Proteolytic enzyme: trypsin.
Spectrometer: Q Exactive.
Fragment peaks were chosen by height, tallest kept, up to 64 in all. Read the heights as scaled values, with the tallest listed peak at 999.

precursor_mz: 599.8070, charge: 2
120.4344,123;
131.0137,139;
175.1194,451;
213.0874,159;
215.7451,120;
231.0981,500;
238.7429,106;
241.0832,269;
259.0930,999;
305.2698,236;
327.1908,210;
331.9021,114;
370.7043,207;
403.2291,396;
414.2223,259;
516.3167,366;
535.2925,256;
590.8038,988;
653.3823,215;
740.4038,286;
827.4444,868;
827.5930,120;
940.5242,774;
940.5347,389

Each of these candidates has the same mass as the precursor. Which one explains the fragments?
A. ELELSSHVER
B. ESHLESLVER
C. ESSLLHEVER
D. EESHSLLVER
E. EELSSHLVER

E, peptide EELSSHLVER. Matches (b and y ions) = 5 for A, 4 for B, 3 for C, 6 for D and 12 for E.

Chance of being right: 99%
Assigned peaks: [(175.1194, "y1+"), (231.0981, "a2+"), (241.0832, "b2-H2O+"), (259.0930, "b2+"), (327.1908, "y5++"), (370.7043, "y6++"), (403.2291, "y3+"), (414.2223, "y7++"), (516.3167, "y4+"), (535.2925, "y9++"), (590.8038, "p-H2O++"), (653.3823, "y5+"), (740.4038, "y6+"), (827.4444, "y7+"), (940.5242, "y8+")]